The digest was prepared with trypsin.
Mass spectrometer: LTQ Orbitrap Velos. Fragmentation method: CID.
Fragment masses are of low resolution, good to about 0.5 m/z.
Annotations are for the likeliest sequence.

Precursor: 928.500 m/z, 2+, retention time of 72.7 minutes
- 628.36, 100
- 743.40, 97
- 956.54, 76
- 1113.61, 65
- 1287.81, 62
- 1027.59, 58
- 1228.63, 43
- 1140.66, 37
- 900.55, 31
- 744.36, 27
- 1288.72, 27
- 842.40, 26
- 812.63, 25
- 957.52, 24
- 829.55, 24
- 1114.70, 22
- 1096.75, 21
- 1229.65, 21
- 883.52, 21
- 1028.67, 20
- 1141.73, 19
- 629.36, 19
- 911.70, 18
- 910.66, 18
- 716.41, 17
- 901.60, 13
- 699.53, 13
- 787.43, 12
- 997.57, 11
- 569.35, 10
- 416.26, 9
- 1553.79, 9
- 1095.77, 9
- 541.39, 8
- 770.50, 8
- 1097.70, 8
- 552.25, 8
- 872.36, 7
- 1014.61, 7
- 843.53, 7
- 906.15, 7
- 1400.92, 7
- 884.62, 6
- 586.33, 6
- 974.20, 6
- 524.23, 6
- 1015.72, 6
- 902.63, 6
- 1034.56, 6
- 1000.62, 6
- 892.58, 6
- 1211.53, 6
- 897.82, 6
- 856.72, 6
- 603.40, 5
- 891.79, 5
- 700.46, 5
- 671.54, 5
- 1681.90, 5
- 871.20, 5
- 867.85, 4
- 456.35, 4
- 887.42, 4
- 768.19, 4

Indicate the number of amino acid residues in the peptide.
Its length is 16 residues.

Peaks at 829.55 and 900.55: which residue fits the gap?
Here the gap is 71.00, a match for alanine (A) with its residue mass of 71.04.

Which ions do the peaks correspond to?
416.26 → y3+
628.36 → y5+
743.40 → y6+
842.40 → y7+
956.54 → y8+
1027.59 → y9+
1140.66 → y10+
1287.81 → y11+
1400.92 → y12+
456.35 → b4+
569.35 → b5+
716.41 → b6+
829.55 → b7+
900.55 → b8+
1014.61 → b9+
1113.61 → b10+
1228.63 → b11+
1553.79 → b14+
1681.90 → b15+
552.25 → b5-NH3+
699.53 → b6-NH3+
812.63 → b7-NH3+
883.52 → b8-NH3+
997.57 → b9-NH3+
1095.77 → b10-H2O+
1211.53 → b11-NH3+
541.39 → a5+
629.36 → y5+ isotope
700.46 → b6-NH3+ isotope
744.36 → y6+ isotope
843.53 → y7+ isotope
884.62 → b8-NH3+ isotope
901.60 → b8+ isotope
957.52 → y8+ isotope
1015.72 → b9+ isotope
1028.67 → y9+ isotope
1114.70 → b10+ isotope
1141.73 → y10+ isotope
1229.65 → b11+ isotope
1288.72 → y11+ isotope

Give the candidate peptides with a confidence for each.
{"LIDNIFLANVDPDIQR": "firm"}

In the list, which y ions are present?
y3, y5, y6, y7, y8, y9, y10, y11 and y12.

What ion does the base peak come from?
The annotation at m/z 628.36 is y5+, which stands for the last 5 residues (PDIQR), charge 1+.

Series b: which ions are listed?
b4, b5, b6, b7, b8, b9, b10, b11, b14 and b15.